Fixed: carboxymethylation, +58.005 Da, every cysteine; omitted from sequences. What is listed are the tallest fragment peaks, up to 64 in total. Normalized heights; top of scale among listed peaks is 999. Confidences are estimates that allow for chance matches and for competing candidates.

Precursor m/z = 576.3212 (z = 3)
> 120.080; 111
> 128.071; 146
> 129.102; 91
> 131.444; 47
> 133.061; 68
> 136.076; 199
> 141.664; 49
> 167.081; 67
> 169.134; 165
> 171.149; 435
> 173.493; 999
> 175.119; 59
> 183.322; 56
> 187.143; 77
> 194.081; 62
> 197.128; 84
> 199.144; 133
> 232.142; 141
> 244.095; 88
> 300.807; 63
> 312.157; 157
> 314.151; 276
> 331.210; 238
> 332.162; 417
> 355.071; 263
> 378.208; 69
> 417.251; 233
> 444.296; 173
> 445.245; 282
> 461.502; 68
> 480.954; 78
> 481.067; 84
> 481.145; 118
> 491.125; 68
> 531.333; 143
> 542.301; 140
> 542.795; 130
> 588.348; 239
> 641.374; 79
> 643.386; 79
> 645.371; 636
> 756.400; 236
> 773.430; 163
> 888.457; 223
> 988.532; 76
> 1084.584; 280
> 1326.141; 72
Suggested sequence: VVPSFLPVDQGGSLVGR (prob. 99%)
Modifications: none
Calculated monoisotopic mass: 1725.9414 Da
Backbone bonds with an ion: 11 of 16
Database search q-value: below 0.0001
Protein: Desmoglein-2 (DSG2, Q14126)
Neutral mass: 1725.942 Da
Stretches of unproven order: P3-L6, P7-V8
Peak assignments: y7+ at 645.371, a2+ at 171.149, int PSF at 332.162, int PSFL at 445.245, y11+ at 1084.584, int PSF-H2O at 314.151, y6+ at 588.348, y3+ at 331.210, y8-NH3+ at 756.400, y9+ at 888.457, y4+ at 444.296, int VP-CO at 169.134, y8+ at 773.430, int PVD at 312.157, y5+ at 531.333, y2+ at 232.142, int PSFLP at 542.301, b2+ at 199.144, y11++ at 542.795, F immonium at 120.080, int DQ at 244.095, int VP at 197.128, int PSFLPV at 641.374, b6+ at 643.386, y1+ at 175.119

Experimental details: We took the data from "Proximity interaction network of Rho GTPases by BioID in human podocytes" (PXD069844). Origin (species): Homo sapiens. Sample details: material: immortalized podocytes, streptavidin pulldown. Protein cleavage by trypsin. Recorded on Orbitrap Fusion.